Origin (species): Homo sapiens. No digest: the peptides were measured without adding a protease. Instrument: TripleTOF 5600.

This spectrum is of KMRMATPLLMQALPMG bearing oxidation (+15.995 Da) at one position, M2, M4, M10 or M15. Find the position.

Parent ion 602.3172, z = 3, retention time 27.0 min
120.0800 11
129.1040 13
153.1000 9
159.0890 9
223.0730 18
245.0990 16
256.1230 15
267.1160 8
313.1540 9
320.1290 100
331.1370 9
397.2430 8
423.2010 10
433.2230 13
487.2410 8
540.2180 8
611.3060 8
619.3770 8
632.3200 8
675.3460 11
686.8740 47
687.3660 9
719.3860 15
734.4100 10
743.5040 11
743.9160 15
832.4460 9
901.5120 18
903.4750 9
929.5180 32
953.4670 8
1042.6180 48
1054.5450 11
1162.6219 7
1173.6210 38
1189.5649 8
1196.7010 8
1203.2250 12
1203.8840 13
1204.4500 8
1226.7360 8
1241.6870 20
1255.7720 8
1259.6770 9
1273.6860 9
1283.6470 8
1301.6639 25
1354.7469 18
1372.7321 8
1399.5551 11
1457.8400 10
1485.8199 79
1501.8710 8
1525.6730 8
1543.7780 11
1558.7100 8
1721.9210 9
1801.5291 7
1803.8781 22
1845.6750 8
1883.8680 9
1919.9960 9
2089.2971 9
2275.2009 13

With the modification on M15 there is a fit to y3 at 320.1290, b12^2 at 686.8740 and b13 at 1485.8199; with it on M10 there is not. Agreement with y3 at 320.1290, b9 at 1042.6180 and b13 at 1485.8199 is found for M15 but not for M4. y3 at 320.1290, b9 at 1042.6180 and b13 at 1485.8199 can be explained by M15 but not by M2. KMRMATPLLMQALPM[+15.9949]G, modified at M15.

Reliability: very strong
Peak labels:
mz,ion
223.0730,y2
245.0990,int(PM[+15.9949])
320.1290,y3
433.2230,y4
632.3200,y6
686.8740,b12^2
687.3660,b12^2+i
719.3860,b6
734.4100,b13-H2O^2
901.5120,a8
929.5180,b8
1042.6180,b9
1173.6210,b10
1241.6870,y12-NH3
1283.6470,b11-H2O
1301.6639,b11
1354.7469,b12-H2O
1372.7321,b12
1457.8400,a13
1485.8199,b13